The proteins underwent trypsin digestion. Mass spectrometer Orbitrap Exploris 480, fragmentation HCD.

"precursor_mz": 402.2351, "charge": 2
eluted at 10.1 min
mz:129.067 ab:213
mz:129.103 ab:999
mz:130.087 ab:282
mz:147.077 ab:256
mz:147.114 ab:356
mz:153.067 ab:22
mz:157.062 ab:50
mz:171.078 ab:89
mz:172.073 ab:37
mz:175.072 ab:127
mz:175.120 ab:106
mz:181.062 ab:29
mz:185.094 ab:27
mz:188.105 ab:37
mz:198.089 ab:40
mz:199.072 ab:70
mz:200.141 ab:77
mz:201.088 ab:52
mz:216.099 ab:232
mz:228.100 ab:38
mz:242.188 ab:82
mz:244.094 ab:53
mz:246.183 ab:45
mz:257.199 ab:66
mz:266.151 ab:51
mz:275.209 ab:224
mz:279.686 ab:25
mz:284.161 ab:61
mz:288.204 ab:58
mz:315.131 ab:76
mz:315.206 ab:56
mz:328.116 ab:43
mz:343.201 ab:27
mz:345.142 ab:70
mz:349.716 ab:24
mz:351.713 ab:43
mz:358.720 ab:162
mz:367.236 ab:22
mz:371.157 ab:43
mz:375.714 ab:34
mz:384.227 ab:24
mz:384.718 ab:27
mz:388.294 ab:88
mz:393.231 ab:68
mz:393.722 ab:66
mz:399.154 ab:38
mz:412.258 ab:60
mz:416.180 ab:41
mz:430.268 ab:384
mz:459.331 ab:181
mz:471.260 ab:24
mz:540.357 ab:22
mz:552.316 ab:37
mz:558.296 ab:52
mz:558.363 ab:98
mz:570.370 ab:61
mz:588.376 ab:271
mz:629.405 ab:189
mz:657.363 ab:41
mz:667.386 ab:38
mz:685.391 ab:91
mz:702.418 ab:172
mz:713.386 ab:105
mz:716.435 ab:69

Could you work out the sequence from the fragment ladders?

Charge 2+ and m/z 402.2351 put the neutral mass of the precursor at 802.456 Da.

Reading the y ions from the C-terminus, with water plus a proton (19.018) as the start:
y1 147.114: +128.096 = K
y2 246.183: +99.069 = V
y4 430.268: +184.085 = possibly P + S
y5 558.363: +128.095 = K
y6 629.405: +71.042 = A
y7 716.435: +87.030 = S
Subtracting the last y ion from MH+: 87.03 = S

Here is the b series, read from the N-terminus and starting from a proton (1.007):
b2 175.072: +174.065 = possibly S + S
b ion 471.260: +296.188 = an unread stretch
b ion 558.296: +87.036 = S
b ion 657.363: +99.067 = V
Gap from the last b ion to MH+ - H2O: 128.09 = K

Across the two ladders, b 471.260 to the complement of y 430.268: 97.06 = P

Matched to SSAKPSVK, 802.455 Da calc.

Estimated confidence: near certain
Identified fragments: y1-H2O+ = 129.103, y1-NH3+ = 130.087, a2+ = 147.077, y1+ = 147.114, b2-H2O+ = 157.062, b2+ = 175.072, b3-H2O+ = 228.100, y2+ = 246.183, int. PSV-H2O = 266.151, y5++ = 279.686, int. PSV = 284.161, y6++ = 315.206, y7-H2O++ = 349.716, y7++ = 358.720, int. SAKP = 384.227, prec-H2O++ = 393.231, prec-NH3++ = 393.722, y4-H2O+ = 412.258, y4+ = 430.268, b5+ = 471.260, y5-H2O+ = 540.357, b6+ = 558.296, y5+ = 558.363, y6+ = 629.405, b7+ = 657.363, y7+ = 716.435